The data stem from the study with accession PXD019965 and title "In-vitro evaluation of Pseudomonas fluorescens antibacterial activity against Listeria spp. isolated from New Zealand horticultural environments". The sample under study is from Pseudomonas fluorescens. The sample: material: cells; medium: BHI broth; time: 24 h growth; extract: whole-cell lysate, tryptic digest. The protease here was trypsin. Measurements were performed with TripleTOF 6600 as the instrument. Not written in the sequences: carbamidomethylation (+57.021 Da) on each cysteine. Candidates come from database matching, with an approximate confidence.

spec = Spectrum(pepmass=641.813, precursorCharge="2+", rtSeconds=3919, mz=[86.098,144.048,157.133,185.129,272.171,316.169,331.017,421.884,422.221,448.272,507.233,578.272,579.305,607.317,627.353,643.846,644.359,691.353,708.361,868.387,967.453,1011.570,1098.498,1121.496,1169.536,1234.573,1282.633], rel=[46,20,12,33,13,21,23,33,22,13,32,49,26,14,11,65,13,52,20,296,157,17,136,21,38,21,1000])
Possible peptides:
1. LAMVCEMTISK (0.85)
2. LAMVCEMTLSK (0.10)
Leucine and isoleucine cannot be told apart here.
PTMs: only the fixed ones; Explained intensity: 35%; Backbone bonds with an ion: 6 of 10; Neutral mass: 1281.611 Da; Residues whose order the peaks leave open: E6-M7, T8-K11
Explained peaks, taking the likeliest candidate:
Imm-L/I: 86.098
a2: 157.133
b2: 185.129
b3: 316.169
y4: 448.272
y6: 708.361
y7: 868.387
y8: 967.453
y9: 1098.498
y10: 1169.536